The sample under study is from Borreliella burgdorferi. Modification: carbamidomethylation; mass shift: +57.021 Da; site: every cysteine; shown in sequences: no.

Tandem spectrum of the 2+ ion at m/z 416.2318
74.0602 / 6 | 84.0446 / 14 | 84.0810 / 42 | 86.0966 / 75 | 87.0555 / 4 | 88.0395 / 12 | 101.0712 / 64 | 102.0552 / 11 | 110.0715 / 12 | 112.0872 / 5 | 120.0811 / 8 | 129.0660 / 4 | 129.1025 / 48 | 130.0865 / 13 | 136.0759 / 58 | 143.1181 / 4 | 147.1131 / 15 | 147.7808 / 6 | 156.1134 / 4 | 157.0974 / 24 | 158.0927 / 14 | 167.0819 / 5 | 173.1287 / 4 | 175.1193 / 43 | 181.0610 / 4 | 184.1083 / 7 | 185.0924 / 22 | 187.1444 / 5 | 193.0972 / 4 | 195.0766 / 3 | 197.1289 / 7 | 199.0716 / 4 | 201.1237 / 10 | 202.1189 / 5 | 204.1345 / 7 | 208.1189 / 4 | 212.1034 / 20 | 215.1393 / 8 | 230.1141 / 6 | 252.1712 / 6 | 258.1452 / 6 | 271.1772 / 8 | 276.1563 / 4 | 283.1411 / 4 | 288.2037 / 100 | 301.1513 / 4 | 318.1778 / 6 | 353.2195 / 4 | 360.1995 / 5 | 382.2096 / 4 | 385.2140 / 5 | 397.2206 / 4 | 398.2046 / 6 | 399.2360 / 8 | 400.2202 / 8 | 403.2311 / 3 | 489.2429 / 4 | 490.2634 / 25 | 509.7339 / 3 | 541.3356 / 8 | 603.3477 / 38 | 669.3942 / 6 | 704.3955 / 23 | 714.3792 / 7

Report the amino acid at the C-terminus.
The residue is arginine (R).

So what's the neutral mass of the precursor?
830.449 Da, found by subtracting 1.00728 from the m/z and multiplying the difference by 2.

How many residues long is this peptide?
The peptide has 7 residues.

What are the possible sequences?
IDISN[Deamidated]LR [very high, 99%]

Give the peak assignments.
175.1193 -> y1 +R | 288.2037 -> y2 +L | 403.2311 -> y3 +N[Deamidated] | 490.2634 -> y4 +S | 603.3477 -> y5 +I | 158.0927 -> y1-17 | 271.1772 -> y2-17 | 385.2140 -> y3-18 | 201.1237 -> a2 | 86.0966 -> imm. L/I | 88.0395 -> imm. D | 112.0872 -> imm. R-17

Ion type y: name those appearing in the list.
y1, y2, y3, y4 and y5.

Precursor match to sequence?
The m/z calculates to 416.2322, so the error is -0.9 ppm.

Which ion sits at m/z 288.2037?
Assignment for m/z 288.2037: y2, i.e. the last 2 residues (LR), charge 1+.

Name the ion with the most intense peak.
The peak at m/z 288.2037 comes from y2, that is, the last 2 residues (LR), charge 1+.